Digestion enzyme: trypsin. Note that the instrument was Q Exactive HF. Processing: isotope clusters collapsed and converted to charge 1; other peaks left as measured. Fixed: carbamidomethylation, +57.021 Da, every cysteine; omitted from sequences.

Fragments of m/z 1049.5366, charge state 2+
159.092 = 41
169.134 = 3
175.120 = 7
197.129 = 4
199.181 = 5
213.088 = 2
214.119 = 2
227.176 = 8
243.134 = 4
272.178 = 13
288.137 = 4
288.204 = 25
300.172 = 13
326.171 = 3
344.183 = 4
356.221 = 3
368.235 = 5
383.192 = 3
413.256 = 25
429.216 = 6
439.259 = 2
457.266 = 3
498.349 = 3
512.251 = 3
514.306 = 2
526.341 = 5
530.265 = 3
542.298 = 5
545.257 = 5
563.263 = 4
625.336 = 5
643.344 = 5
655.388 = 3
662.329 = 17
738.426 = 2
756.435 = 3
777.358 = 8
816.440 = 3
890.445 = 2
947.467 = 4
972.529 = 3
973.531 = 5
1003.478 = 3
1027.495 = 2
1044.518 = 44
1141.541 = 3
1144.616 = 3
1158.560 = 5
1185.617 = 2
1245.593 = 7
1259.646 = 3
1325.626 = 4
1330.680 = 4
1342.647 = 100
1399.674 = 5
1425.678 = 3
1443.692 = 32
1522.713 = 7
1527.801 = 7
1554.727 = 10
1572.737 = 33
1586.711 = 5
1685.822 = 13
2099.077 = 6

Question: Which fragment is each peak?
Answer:
y1 +R	175.120
y2 +I	288.204
y4 +CD	563.263
y5 +V	662.329
y6 +D	777.358
y7 +L	890.445
y8 +G	947.467
y9 +P	1044.518
y10 +N	1158.560
y11 +S	1245.593
y12 +P	1342.647
y13 +T	1443.692
y14 +E	1572.737
y15 +I	1685.822
b2 +LL	227.176
b3 +W	413.256
b4 +I	526.341
b5 +E	655.388
b6 +T	756.435
y4-H2O	545.257
y9-NH3	1027.495
y10-NH3	1141.541
y12-NH3	1325.626
y13-H2O	1425.678
y14-H2O	1554.727
b6-H2O	738.426
a2	199.181
a4	498.349
internal IE	243.134
internal LW-CO	272.178
internal LW	300.172
internal IET-H2O	326.171
internal IET	344.183
internal PGLD	383.192
internal WIE	429.216
internal WIET	530.265
internal LWIE	542.298
imm. W	159.092

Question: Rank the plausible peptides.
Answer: LLWIETPSNPGLDVCDIR (confidence 0.99)

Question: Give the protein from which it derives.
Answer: Cystathionine gamma-synthase (metB2, A0ABY3Z475), residues 138 to 155.

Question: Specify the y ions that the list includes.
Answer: y1, y2, y4, y5, y6, y7, y8, y9, y10, y11, y12, y13, y14 and y15.

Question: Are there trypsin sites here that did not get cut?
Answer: There are none.